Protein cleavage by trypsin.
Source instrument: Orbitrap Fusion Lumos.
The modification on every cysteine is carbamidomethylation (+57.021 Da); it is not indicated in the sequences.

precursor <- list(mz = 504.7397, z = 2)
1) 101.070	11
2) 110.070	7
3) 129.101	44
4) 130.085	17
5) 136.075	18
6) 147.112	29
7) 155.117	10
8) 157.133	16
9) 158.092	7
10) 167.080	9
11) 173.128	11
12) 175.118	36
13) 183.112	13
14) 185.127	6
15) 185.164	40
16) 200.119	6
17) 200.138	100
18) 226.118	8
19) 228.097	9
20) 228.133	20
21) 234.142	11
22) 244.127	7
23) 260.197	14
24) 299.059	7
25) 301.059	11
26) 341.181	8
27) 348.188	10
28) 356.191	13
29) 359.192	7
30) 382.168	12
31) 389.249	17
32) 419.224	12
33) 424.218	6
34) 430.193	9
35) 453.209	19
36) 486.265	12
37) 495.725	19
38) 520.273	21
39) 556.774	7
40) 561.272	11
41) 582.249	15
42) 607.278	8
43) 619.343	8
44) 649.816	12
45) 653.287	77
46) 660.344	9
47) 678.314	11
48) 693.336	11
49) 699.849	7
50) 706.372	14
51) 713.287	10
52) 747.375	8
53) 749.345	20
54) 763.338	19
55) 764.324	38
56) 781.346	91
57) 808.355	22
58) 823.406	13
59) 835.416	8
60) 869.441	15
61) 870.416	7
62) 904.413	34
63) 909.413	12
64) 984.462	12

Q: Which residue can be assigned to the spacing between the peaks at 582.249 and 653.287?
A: Observed difference: 71.038. Matching residue: alanine (A). Residue mass: 71.037.

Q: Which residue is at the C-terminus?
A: Arginine, i.e. R.

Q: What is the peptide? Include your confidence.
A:
#1 NLQAEYDR, 99%

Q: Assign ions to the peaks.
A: 101.07 -> imm. Q, 136.08 -> imm. Y, 158.09 -> y1-NH3, 175.12 -> y1, 200.14 -> a2, 228.13 -> b2, 356.19 -> b3, 382.17 -> y6-H2O++, 453.21 -> y3, 582.25 -> y4, 653.29 -> y5, 763.34 -> y6-H2O, 764.32 -> y6-NH3, 781.35 -> y6

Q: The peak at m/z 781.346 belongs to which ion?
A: That peak, m/z 781.346, is y6: the last 6 residues (QAEYDR), charge 1+.

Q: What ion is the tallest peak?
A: mz=200.138; ion=a2; description=the first 2 residues (NL), charge 1+, minus CO